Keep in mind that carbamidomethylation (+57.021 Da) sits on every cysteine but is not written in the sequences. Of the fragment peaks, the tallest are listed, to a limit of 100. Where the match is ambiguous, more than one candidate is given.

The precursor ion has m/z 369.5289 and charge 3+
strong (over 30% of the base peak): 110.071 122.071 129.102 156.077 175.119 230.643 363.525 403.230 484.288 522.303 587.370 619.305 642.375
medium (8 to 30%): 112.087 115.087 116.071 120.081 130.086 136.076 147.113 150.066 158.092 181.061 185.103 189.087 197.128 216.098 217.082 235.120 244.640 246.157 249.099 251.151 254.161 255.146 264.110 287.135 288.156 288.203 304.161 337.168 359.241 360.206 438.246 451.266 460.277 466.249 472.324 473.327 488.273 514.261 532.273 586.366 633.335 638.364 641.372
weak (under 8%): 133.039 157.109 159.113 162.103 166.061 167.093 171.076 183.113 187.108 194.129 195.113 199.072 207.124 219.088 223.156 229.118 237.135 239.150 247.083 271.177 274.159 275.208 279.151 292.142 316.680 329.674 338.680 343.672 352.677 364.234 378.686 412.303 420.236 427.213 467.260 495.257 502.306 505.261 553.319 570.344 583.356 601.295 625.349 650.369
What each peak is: [(175.12, "y(1) +R"), (304.16, "y(2) +E"), (403.23, "y(3) +V"), (532.27, "y(4) +E"), (619.31, "y(5) +S"), (378.69, "y(6)++ +H"), (427.21, "y(7)++ +P"), (505.26, "y(8)++ +R"), (254.16, "b(2) +PR"), (488.27, "b(4) +PH"), (244.64, "b(4)++"), (288.16, "b(5)++ +S"), (352.68, "b(6)++ +E"), (157.11, "y(1)-H2O"), (158.09, "y(1)-NH3"), (287.14, "y(2)-NH3"), (514.26, "y(4)-H2O"), (601.30, "y(5)-H2O"), (237.14, "b(2)-NH3"), (279.15, "b(5)-H2O++"), (343.67, "b(6)-H2O++"), (460.28, "a(4)"), (363.53, "precursor-H2O+++"), (110.07, "imm H"), (112.09, "imm R-NH3")]
Possible sequences: {"PRPHSEVER": "firm, 99%"}
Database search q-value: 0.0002
Neutral mass: 1105.565 Da
Cleavage: one end was not made by the enzyme

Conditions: For digestion, trypsin was used. The instrument in this experiment was Orbitrap Exploris 480; ions were fragmented by HCD.